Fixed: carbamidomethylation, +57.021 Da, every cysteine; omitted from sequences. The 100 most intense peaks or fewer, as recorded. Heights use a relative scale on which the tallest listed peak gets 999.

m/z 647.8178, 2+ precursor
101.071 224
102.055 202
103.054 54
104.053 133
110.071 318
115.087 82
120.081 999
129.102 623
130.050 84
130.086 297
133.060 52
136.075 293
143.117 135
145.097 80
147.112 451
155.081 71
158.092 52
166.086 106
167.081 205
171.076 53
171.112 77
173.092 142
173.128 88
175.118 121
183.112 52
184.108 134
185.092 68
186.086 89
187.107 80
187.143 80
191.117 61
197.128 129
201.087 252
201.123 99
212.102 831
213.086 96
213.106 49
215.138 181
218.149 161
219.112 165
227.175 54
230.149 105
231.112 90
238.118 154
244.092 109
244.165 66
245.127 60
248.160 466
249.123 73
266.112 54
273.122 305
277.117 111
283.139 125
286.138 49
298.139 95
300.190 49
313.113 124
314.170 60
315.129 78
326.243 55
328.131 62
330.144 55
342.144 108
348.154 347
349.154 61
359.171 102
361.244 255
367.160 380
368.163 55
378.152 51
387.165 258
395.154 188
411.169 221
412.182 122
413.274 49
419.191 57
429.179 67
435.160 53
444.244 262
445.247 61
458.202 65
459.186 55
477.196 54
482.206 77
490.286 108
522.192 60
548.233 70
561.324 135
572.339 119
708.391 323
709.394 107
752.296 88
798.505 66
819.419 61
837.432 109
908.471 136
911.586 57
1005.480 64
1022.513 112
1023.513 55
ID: [Formyl]-FPNAEFAEITK, probability 0.85 / something unlisted, probability 0.15
Modifications: formylation on the N-terminus
Elemental formula: C60H87N13O19
Error: -2.4 ppm
Share of listed intensity explained: 44%
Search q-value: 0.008
Order taken from the database: F1-P2
Fragment ions: 102.06 -> immonium E | 120.08 -> immonium F | 129.10 -> y1-H2O | 130.09 -> y1-NH3 | 147.11 -> y1 | 230.15 -> y2-H2O | 245.13 -> a2 | 248.16 -> y2 | 273.12 -> b2 | 283.14 -> internal PNA | 314.17 -> internal AEI | 315.13 -> internal NAE | 330.14 -> internal AEF-H2O | 348.15 -> internal AEF | 349.15 -> internal AEF 13C | 359.17 -> a3 | 361.24 -> y3 | 387.17 -> b3 | 412.18 -> internal PNAE | 419.19 -> internal AEFA | 458.20 -> b4 | 477.20 -> internal EFAE | 490.29 -> y4 | 561.32 -> y5 | 708.39 -> y6 | 709.39 -> y6 13C | 819.42 -> y7-H2O | 837.43 -> y7 | 908.47 -> y8 | 1005.48 -> y9-NH3 | 1022.51 -> y9 | 1023.51 -> y9 13C

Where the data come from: Derived from Rattus norvegicus. Recorded for this sample: method: nanoLC-MS/MS, data-dependent acquisition, label-free. Enzymatic digestion was performed using trypsin.